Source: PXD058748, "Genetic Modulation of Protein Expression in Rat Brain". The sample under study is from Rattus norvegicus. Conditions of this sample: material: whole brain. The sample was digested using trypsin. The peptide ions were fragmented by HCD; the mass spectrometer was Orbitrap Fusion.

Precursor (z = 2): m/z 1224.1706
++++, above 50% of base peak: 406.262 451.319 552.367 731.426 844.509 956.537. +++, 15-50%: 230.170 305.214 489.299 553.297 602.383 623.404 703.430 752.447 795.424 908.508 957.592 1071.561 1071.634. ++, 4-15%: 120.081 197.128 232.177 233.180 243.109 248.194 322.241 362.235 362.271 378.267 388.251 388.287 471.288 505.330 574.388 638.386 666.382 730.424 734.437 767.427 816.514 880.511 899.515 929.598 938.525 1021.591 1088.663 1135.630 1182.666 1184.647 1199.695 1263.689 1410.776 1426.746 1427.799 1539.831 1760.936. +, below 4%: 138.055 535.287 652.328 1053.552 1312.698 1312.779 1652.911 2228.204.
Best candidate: (tmtpro)-TM(ox)LELLNQLDGFEATK(tmtpro) (confident)
Modified residues: a TMTpro tag on the N-terminus, oxidation on M2 and a TMTpro tag on K16
Formula: C96[13C]14H181N21[15N]4O34S
Precursor mass error: -0.3 ppm
Backbone bonds with an ion: 15 of 15
Organism: Rattus norvegicus
Measured neutral mass: 2446.327 Da
Residues the ladder does not order: none
Identified fragments:
| m/z | ion |
|---|---|
| 731.426 | b4-CH4SO |
| 451.319 | y1 |
| 844.509 | b5-CH4SO |
| 956.537 | y6 |
| 406.262 | b1 |
| 552.367 | y2 |
| 623.404 | y3 |
| 795.424 | b4 |
| 489.299 | b2-CH4SO |
| 305.214 | whole tag |
| 602.383 | b3-CH4SO |
| 908.508 | b5 |
| 752.447 | y4 |
| 957.592 | b6-CH4SO |
| 1071.561 | y7 |
| 553.297 | b2 |
| 1071.634 | b7-CH4SO |
| 666.382 | b3 |
| 378.267 | a1 |
| 1184.647 | y8 |
| 1199.695 | b8-CH4SO |
| 1021.591 | b6 |
| 734.437 | y4-H2O |
| 638.386 | a3 |
| 1426.746 | y10 |
| 120.081 | imm F |
| 1427.799 | b10-CH4SO |
| 767.427 | a4 |
| 899.515 | y5 |
| 1135.630 | b7 |
| 880.511 | a5 |
| 1263.689 | b8 |
| 938.525 | y6-H2O |
| 1760.936 | b13-CH4SO |
| 243.109 | int NQ |
| 1539.831 | y11 |
| 1312.698 | y9 |
| 535.287 | b2-H2O |
| 1312.779 | b9-CH4SO |
| 1053.552 | y7-H2O |
| 1652.911 | y12 |